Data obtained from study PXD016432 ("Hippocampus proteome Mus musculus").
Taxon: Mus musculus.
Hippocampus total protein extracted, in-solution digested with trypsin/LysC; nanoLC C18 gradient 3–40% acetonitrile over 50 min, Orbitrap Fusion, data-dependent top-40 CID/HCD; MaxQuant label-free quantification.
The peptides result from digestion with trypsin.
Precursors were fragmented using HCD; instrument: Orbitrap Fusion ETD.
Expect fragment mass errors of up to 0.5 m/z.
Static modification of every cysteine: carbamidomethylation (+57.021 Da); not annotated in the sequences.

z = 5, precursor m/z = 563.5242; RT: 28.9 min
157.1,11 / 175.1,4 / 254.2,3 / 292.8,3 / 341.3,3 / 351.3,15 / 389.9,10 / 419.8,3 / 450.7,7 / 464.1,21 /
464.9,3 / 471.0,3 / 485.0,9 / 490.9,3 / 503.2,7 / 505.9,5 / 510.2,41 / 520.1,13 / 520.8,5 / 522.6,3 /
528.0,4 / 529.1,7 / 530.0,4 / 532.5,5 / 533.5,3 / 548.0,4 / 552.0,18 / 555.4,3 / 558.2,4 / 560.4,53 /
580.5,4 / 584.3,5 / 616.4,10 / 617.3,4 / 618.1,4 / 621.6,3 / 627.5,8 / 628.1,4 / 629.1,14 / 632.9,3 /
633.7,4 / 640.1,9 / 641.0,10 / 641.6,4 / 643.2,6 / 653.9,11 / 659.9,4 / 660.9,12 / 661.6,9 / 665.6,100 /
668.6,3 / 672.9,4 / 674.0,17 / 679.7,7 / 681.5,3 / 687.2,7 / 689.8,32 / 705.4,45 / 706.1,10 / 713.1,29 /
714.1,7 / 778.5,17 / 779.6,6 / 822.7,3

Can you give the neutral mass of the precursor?
2812.585 Da, where the mass equals 5 times (m/z − 1.00728).

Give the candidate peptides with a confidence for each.
RPPPPRPVAPPARPAPPQRPPPPSGAR [99%]

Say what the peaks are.
175.1,y1
584.3,y6
681.5,y7
778.5,y8
389.9,y8²⁺
629.1,y12²⁺
713.1,y14²⁺
616.4,y18³⁺
640.1,y19³⁺
705.4,y21³⁺
254.2,b2
485.0,b9²⁺
464.1,b13³⁺
520.1,b15³⁺
157.1,y1-H2O
351.3,b3 or b6²⁺

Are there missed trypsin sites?
Zero missed sites.

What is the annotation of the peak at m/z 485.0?
mz=485.0; ion=b9²⁺; description=the first 9 residues (RPPPPRPVA), charge 2+

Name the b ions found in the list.
b2, b9, b13 and b15.

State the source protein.
Synaptojanin-1 (Synj1, Q8CHC4), residues 1104 to 1130.